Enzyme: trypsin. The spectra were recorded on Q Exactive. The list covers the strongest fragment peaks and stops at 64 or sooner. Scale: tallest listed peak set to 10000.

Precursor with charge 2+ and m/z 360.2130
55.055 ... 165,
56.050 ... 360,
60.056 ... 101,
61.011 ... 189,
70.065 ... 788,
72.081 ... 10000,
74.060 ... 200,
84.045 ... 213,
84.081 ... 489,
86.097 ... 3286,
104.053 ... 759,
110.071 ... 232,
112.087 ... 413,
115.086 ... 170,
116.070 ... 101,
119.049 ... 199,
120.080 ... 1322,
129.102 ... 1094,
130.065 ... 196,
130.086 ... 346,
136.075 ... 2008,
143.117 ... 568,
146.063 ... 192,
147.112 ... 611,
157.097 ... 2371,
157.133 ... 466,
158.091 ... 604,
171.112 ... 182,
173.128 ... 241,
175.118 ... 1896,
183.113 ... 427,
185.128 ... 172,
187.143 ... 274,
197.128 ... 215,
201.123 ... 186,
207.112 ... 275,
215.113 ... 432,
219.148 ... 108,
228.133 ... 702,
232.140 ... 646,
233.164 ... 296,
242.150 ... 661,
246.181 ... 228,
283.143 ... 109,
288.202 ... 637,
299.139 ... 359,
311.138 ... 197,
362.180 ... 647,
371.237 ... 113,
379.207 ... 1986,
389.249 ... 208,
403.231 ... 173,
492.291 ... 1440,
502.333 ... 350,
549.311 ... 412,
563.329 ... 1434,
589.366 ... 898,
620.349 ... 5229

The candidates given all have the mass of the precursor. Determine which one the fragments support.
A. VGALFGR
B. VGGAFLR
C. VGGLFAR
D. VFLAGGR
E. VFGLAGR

Candidate A: VGALFGR.

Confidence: 99%
Fragment assignments:
72.081	V immonium
86.097	L/I immonium
112.087	R-NH3 immonium
120.080	F immonium
129.102	a2
157.097	b2
157.133	internal-AL-CO
158.091	y1-NH3
175.118	y1
185.128	internal-AL
215.113	y2-NH3
228.133	b3
232.140	y2
242.150	internal-GAL
362.180	y3-NH3
379.207	y3
492.291	y4
563.329	y5
620.349	y6